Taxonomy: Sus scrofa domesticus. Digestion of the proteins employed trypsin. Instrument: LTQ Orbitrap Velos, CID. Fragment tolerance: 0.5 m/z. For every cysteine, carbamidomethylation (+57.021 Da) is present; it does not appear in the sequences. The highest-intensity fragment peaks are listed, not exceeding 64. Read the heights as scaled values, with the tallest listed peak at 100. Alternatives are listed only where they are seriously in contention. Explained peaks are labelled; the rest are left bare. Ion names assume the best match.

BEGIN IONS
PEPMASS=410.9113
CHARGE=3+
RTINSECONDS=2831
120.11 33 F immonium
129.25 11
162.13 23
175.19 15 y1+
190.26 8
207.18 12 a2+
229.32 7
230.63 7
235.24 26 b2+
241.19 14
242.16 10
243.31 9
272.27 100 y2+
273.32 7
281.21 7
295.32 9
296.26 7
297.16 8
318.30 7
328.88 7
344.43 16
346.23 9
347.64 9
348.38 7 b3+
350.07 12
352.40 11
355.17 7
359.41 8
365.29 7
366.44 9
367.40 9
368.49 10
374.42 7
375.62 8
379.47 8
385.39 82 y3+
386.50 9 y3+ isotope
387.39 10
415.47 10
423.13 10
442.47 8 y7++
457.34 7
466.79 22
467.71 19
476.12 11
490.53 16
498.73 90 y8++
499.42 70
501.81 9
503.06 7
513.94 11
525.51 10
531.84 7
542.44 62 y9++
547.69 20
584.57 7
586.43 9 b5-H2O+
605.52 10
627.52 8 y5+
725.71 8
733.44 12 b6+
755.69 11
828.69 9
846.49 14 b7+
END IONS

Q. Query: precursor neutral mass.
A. It comes to 1229.712 Da, via (m/z − 1.00728) × 3.

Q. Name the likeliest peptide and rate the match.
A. FSLKQELIPR
Probability correct: 99%